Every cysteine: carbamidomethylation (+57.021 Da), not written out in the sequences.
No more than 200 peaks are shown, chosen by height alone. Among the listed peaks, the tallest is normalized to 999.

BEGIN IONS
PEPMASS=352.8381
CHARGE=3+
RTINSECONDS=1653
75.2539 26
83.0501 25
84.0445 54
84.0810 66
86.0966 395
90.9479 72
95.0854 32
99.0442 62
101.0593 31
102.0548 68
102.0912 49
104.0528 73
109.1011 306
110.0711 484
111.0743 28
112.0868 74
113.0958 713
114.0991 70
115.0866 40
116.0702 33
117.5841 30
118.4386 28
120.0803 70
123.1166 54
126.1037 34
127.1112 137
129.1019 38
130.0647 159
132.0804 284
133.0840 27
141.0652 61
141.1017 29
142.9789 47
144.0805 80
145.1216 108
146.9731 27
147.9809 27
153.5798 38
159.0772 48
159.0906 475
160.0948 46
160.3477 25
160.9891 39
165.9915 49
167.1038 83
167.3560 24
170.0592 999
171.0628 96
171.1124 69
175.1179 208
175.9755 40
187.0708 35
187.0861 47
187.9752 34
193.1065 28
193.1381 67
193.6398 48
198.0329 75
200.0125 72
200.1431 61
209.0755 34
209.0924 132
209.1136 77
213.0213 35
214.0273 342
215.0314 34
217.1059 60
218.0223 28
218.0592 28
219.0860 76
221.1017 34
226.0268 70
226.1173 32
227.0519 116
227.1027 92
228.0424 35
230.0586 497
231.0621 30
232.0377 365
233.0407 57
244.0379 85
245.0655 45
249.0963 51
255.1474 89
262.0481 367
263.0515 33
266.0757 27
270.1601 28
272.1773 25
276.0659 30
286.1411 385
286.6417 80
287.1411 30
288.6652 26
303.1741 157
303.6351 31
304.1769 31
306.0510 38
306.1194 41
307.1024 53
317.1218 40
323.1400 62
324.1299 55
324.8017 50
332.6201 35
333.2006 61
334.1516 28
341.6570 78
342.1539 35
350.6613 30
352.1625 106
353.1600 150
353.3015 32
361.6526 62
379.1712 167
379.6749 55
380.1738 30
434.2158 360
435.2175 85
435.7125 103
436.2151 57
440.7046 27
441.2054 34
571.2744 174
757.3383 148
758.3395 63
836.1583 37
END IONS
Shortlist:
#1 WLGEHMQR | firm, 99%
Formula: C46H69N15O12S
Calculated monoisotopic mass: 1055.4971 Da
Precursor mass error: -4.4 ppm
Intensity explained: 32%
Backbone bonds with an ion: 7 of 7
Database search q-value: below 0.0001
Organism: Nitrospira moscoviensis
Neutral mass: 1055.492 Da
Order taken from the database: none
Peaks accounted for: 110.07 = H immonium, 159.09 = W immonium, 86.10 = L/I immonium, 286.14 = y4 2+, 434.22 = y3, 175.12 = y1, 571.27 = y4, 379.17 = y6 2+, 303.17 = y2, 757.34 = y6, 435.71 = y7 2+, 435.22 = y3 isotope, 286.64 = y4 2+ isotope, 341.66 = y5-H2O 2+, 112.09 = R-NH3 immonium, 104.05 = M immonium, 102.05 = E immonium, 758.34 = y6 isotope, 436.22 = y7 2+ isotope, 379.67 = y6 2+ isotope, 324.13 = int GEH, 84.04 = E-H2O immonium, 160.09 = W immonium isotope, 306.12 = int GEH-H2O, 304.18 = y2 isotope, 350.66 = y5 2+, 287.14 = y4 2+ 2nd isotope, 380.17 = y6 2+ 2nd isotope, 111.07 = H immonium isotope, 272.18 = a2

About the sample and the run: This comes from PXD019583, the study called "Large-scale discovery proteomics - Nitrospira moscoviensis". Taxon: Nitrospira moscoviensis. Sample conditions: run type: fraction series; strain: M-1; genome: NZ_CP011801.1; material: cells; medium: NOB mineral salts medium with nitrite; setting: membrane bioreactor, steady state; extract: soluble protein fraction, high pH reversed-phase fractionated; fraction: high pH fraction 6. The digest was prepared with trypsin. Note that the instrument was Q Exactive.